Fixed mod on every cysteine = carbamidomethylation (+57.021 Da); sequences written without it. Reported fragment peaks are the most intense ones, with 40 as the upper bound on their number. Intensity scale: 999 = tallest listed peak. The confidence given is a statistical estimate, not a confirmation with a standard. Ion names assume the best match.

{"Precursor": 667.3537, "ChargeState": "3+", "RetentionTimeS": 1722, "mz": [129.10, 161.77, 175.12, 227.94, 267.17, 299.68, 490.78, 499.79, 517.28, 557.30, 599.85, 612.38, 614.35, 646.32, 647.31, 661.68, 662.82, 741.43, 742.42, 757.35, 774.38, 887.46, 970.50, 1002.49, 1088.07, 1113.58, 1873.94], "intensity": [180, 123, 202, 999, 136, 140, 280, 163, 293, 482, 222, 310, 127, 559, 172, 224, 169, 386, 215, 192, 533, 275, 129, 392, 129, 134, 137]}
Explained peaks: y1 175.12 | b8-18(2+) 490.78 | b8(2+) 499.79 | y4 517.28 | b9(2+) 557.30 | b5 612.38 | y5 646.32 | parent-17(3+) 661.68 | b6 741.43 | y6-17 757.35 | y6 774.38 | y7 887.46 | y8 1002.49 | b9 1113.58
Candidate: ITRLQEKEDLQELNDR
Conf.: 99%
Also possible: none in contention
PTMs: none | Calculated mass: 1999.0334 Da | Backbone bonds with an ion: 8 of 15 | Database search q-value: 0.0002 | Residues whose order the peaks leave open: I1-Q5, K7-E8, L13-D15

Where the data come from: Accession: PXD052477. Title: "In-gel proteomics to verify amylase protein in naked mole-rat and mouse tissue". The study's record names Mus musculus and Heterocephalus glaber. Tissue homogenized in RIPA, SDS-PAGE, gel bands (22-65 kDa) excised, reduced, alkylated, trypsin digested, StageTip cleanup; nanoLC C18 on Orbitrap Exploris 480 with FAIMS (-40/-60 V), DDA top 12. Conditions of this sample: extract: in-gel tryptic digest. Digestion protease: trypsin. The peptide ions were fragmented by HCD; the mass spectrometer was Orbitrap Exploris 480.